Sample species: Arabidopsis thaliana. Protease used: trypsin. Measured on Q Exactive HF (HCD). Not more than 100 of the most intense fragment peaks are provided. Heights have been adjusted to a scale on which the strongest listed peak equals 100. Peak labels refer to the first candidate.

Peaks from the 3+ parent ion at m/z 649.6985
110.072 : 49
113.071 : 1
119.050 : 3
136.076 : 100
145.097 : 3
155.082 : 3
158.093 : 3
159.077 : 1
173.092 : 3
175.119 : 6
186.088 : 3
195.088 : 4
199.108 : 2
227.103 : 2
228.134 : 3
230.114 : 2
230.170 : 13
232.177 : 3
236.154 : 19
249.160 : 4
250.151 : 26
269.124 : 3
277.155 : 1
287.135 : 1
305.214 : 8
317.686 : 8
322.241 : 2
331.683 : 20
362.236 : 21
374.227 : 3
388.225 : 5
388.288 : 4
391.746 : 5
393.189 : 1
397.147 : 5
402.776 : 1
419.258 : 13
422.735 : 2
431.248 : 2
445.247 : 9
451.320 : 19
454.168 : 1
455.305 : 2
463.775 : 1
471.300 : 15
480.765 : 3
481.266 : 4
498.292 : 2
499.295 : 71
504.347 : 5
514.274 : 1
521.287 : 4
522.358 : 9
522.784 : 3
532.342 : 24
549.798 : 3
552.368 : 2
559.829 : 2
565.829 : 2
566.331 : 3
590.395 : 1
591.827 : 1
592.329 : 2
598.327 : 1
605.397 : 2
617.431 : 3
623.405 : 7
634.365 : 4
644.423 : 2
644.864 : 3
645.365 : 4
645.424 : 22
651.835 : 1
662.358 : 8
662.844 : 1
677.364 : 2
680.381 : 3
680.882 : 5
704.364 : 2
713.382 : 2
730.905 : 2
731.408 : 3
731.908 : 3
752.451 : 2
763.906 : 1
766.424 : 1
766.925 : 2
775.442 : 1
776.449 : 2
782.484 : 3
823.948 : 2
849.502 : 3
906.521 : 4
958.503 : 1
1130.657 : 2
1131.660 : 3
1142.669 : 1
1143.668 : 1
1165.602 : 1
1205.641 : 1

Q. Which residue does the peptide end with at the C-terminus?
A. Lysine, i.e. K.

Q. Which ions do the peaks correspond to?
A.
451.320  y1
522.358  y2
623.405  y3
752.451  y4
849.502  y5
906.521  y6
1165.602  y9
651.835  y10^2
419.258  b1
532.342  b2
645.424  b3
782.484  b4
391.746  b4^2
463.775  b6^2
521.287  b7^2
549.798  b8^2
598.327  b9^2
662.844  b10^2
605.397  y3-H2O
704.364  b11-H2O^2
504.347  a2
617.431  a3
397.147  internal HGSD
110.072  imm(H)
305.214  whole tag

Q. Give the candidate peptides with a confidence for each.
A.
* (+304.21)-NIIHGSDGPETAK(+304.21): 0.99

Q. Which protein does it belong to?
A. Nucleoside diphosphate kinase III, chloroplastic/mitochondrial (NDPK3, O49203), residues 199 to 211; number of other genes with the same peptide: 5.

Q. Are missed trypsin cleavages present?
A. None present.

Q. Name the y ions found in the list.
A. y1, y2, y3, y4, y5, y6, y9 and y10.